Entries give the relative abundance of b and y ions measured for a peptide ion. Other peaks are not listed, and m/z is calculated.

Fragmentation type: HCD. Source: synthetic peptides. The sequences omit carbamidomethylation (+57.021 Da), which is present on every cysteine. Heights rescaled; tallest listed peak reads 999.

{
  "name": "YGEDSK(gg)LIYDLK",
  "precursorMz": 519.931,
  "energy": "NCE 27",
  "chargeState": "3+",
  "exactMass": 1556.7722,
  "mz_array": [538.287, 651.371, 764.455, 260.197, 907.416, 697.862, 221.092, 465.162, 375.224, 794.332, 669.351, 147.113, 350.135, 326.189, 547.316, 604.830, 552.194, 454.211, 1020.500, 397.669, 503.800, 382.731, 510.753, 1006.593, 1093.625, 269.647, 649.799, 1208.652],
  "intensity_array": [999, 879, 549, 519, 320, 310, 170, 170, 160, 160, 120, 110, 90, 80, 80, 80, 70, 60, 60, 50, 50, 30, 30, 20, 20, 10, 10, 10],
  "ann": ["y4", "y5", "y6", "y2", "b7", "y11^2", "b2", "b4", "y3", "b6", "y10^2", "y1", "b3", "y5^2", "y8^2", "y9^2", "b5", "b7^2", "b8", "b6^2", "y7^2", "y6^2", "b8^2", "y7", "y8", "y4^2", "b10^2", "y9"]
}

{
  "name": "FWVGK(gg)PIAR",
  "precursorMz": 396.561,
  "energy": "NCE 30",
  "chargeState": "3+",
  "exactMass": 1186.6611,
  "mz_array": [456.293, 334.155, 755.452, 228.650, 246.156, 359.240, 175.119, 349.719, 698.431, 427.764, 433.223, 378.230, 854.521],
  "intensity_array": [999, 300, 140, 130, 130, 130, 110, 40, 40, 30, 30, 10, 10],
  "ann": ["y4", "b2", "y6", "y4^2", "y2", "y3", "y1", "y5^2", "y5", "y7^2", "b3", "y6^2", "y7"]
}

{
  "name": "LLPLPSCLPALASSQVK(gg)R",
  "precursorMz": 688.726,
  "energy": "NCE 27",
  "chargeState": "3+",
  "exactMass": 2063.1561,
  "mz_array": [814.433, 919.501, 818.448, 1170.659, 889.485, 227.175, 644.384, 731.416, 324.228, 409.728, 516.325, 585.833, 175.119, 870.975, 417.257, 1002.569, 437.312, 1073.606, 445.246, 642.375, 722.390, 976.043, 1062.602],
  "intensity_array": [999, 460, 180, 180, 150, 140, 120, 110, 70, 60, 60, 60, 50, 50, 40, 40, 30, 30, 20, 20, 20, 20, 20],
  "ann": ["y14^2", "y16^2", "y6", "y10", "y7", "b2", "y4", "y5", "b3", "y6^2", "y3", "y10^2", "y1", "y15^2", "y2", "y8", "b4", "y9", "y7^2", "y11^2", "y12^2", "y17^2", "b10"]
}

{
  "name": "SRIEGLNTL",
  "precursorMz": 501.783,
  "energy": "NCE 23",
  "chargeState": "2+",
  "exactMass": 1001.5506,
  "mz_array": [770.416, 436.235, 656.373, 233.150, 871.463, 132.102, 486.267, 385.711, 347.193, 543.289, 328.690, 357.224, 244.140, 517.298, 646.341],
  "intensity_array": [999, 979, 689, 569, 549, 300, 250, 160, 120, 120, 50, 50, 40, 20, 20],
  "ann": ["b7", "b8^2", "b6", "y2", "b8", "y1", "b4", "b7^2", "y3", "b5", "b6^2", "b3", "b2", "y5", "y6"]
}

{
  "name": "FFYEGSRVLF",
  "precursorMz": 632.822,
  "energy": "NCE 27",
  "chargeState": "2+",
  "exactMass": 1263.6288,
  "mz_array": [970.499, 295.144, 678.393, 807.436, 166.086, 986.473, 1117.568, 458.207, 1099.557, 444.206, 485.753, 279.170, 493.740, 887.405, 621.372, 550.282, 587.250, 534.340],
  "intensity_array": [999, 420, 420, 400, 150, 140, 90, 80, 80, 70, 70, 60, 50, 50, 40, 30, 30, 20],
  "ann": ["y8", "b2", "y6", "y7", "y1", "b8", "y9", "b3", "b9", "b7^2", "y8^2", "y2", "b8^2", "b7", "y5", "b9^2", "b4", "y4"]
}

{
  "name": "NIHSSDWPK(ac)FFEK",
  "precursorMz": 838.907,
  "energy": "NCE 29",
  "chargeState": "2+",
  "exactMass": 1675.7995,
  "mz_array": [725.344, 837.451, 1312.621, 365.193, 1023.530, 1225.589, 423.224, 147.113, 654.284, 570.292, 840.363, 1449.680, 452.225, 276.155, 228.134, 1107.522, 1254.590],
  "intensity_array": [999, 599, 579, 470, 340, 260, 240, 210, 210, 200, 190, 160, 150, 130, 50, 50, 50],
  "ann": ["y11^2", "y6", "y10", "b3", "y7", "y9", "y3", "y1", "b6", "y4", "b7", "y11", "b4", "y2", "b2", "b9", "b10"]
}

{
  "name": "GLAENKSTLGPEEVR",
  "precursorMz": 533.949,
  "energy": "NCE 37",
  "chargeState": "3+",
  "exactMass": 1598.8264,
  "mz_array": [686.347, 629.325, 315.166, 987.511, 274.187, 171.113, 532.273, 799.431, 175.119, 403.230, 900.479, 242.150, 801.410, 613.330, 343.677, 371.193, 615.328, 1229.648],
  "intensity_array": [999, 490, 330, 320, 290, 280, 280, 250, 240, 210, 200, 80, 60, 50, 40, 30, 30, 20],
  "ann": ["y6", "y5", "y5^2", "y9", "y2", "b2", "y4", "y7", "y1", "y3", "y8", "b3", "b8", "b6", "y6^2", "b4", "y11^2", "y11"]
}

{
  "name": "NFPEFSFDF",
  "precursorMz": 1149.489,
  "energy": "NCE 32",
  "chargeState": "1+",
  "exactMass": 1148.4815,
  "mz_array": [888.377, 262.119, 359.171, 281.113, 488.214, 166.086, 428.182, 635.282, 662.282, 722.314, 515.214],
  "intensity_array": [999, 868, 815, 736, 342, 315, 289, 210, 210, 184, 158],
  "ann": ["y7", "b2", "b3", "y2", "b4", "y1", "y3", "b5", "y5", "b6", "y4"]
}

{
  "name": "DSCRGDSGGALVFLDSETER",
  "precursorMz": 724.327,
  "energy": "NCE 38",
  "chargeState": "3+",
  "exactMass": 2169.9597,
  "mz_array": [963.358, 996.463, 736.311, 621.284, 849.395, 1076.443, 175.119, 892.321, 1095.532, 405.209, 1175.511, 691.246, 446.664, 482.183, 534.252, 519.198, 538.725, 576.219, 304.162],
  "intensity_array": [999, 829, 749, 719, 559, 549, 270, 270, 250, 220, 160, 140, 80, 80, 80, 30, 30, 30, 20],
  "ann": ["b10", "y8", "y6", "y5", "y7", "b11", "y1", "b9", "y9", "y3", "b12", "b6", "b9^2", "b10^2", "y4", "b4", "b11^2", "b5", "y2"]
}

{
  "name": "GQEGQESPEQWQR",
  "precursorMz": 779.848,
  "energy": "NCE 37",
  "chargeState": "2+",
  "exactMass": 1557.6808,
  "mz_array": [843.411, 930.443, 186.087, 1059.485, 1244.565, 617.315, 175.119, 315.130, 489.257, 303.178, 1373.608, 1187.544, 746.358, 372.151, 422.209],
  "intensity_array": [999, 869, 709, 539, 370, 320, 300, 230, 210, 180, 170, 110, 70, 60, 20],
  "ann": ["y6", "y7", "b2", "y8", "y10", "y4", "y1", "b3", "y3", "y2", "y11", "y9", "y5", "b4", "y6^2"]
}

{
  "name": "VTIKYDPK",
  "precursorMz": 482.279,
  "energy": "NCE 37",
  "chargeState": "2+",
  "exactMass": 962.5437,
  "mz_array": [244.166, 147.113, 720.393, 201.123, 650.351, 605.366, 522.256, 763.435, 442.302, 864.483, 359.193],
  "intensity_array": [999, 260, 110, 100, 50, 40, 30, 30, 20, 20, 10],
  "ann": ["y2", "y1", "b6", "b2", "y5", "b5", "y4", "y6", "b4", "y7", "y3"]
}

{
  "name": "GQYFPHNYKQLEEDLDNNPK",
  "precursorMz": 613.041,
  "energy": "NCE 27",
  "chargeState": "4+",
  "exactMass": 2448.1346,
  "mz_array": [651.982, 755.359, 186.087, 587.278, 977.469, 701.004, 815.389, 472.251, 944.432, 700.362, 619.631, 244.166, 860.413, 1073.475, 349.151, 875.397, 928.942, 350.685, 803.391, 1186.559, 721.860, 147.113, 358.208, 408.198, 593.783, 1314.617],
  "intensity_array": [999, 839, 539, 390, 330, 190, 190, 180, 180, 160, 150, 120, 100, 80, 70, 60, 60, 50, 50, 40, 30, 20, 20, 20, 20, 10],
  "ann": ["y16^3", "y18^3", "b2", "y5", "y16^2", "y17^3", "y7", "y4", "y8", "y6", "y15^3", "y2", "y14^2", "y9", "b3", "b14^2", "y15^2", "y6^2", "y13^2", "y10", "y12^2", "y1", "y3", "y7^2", "y10^2", "y11"]
}

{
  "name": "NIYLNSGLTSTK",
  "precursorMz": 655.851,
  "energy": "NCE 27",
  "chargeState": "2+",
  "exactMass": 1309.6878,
  "mz_array": [1083.568, 228.134, 807.421, 391.198, 920.505, 693.378, 436.240, 606.346, 542.288, 335.193, 504.282, 147.113, 248.160, 549.324, 598.830],
  "intensity_array": [999, 639, 470, 420, 410, 140, 90, 90, 80, 70, 50, 20, 20, 20, 20],
  "ann": ["y10", "b2", "y8", "b3", "y9", "y7", "y4", "y6", "y10^2", "y3", "b4", "y1", "y2", "y5", "y11^2"]
}